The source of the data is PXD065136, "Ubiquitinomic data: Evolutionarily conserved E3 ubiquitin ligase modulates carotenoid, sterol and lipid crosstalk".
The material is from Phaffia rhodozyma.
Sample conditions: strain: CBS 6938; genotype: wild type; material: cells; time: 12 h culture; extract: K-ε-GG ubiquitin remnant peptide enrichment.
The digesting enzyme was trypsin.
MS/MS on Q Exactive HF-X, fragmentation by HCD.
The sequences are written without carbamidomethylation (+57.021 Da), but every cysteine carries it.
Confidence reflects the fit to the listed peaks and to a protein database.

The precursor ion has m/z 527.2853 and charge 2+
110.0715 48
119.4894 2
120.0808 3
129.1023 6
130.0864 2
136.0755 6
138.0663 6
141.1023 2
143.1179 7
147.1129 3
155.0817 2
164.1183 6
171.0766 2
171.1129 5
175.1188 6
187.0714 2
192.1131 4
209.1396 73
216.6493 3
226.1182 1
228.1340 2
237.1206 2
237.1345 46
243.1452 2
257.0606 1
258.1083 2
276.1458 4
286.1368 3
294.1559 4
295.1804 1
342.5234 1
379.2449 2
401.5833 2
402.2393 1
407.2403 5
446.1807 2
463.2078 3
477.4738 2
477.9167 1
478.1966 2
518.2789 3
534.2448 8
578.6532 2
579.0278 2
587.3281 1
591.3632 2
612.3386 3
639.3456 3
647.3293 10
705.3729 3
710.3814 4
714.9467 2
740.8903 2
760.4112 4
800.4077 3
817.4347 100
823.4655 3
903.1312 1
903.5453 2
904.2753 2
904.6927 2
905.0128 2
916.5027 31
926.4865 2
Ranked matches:
* HVGLLACQR [0.99]
Modifications: only the fixed ones; Share of listed intensity explained: 77%; Cleavages seen: 7 of 8; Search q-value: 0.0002; Protein: Predicted metal-dependent hydrolase, contains AlaS domain (A0A0F7SJQ5); Location: 36-44
Interpreted peaks: {"y7": 817.4347, "a2": 209.1396, "imm. H": 110.0715, "b2": 237.1345, "y8": 916.5027, "y5": 647.3293, "y4": 534.2448, "int(GL-CO)": 143.1179, "y1": 175.1188, "b4": 407.2403, "int(GL)": 171.1129, "y6": 760.4112, "b3": 294.1559, "b3-H2O": 276.1458, "y7-NH3": 800.4077, "y3": 463.2078, "precursor-H2O(2+)": 518.2789, "a4": 379.2449, "y3-NH3": 446.1807, "b6": 591.3632}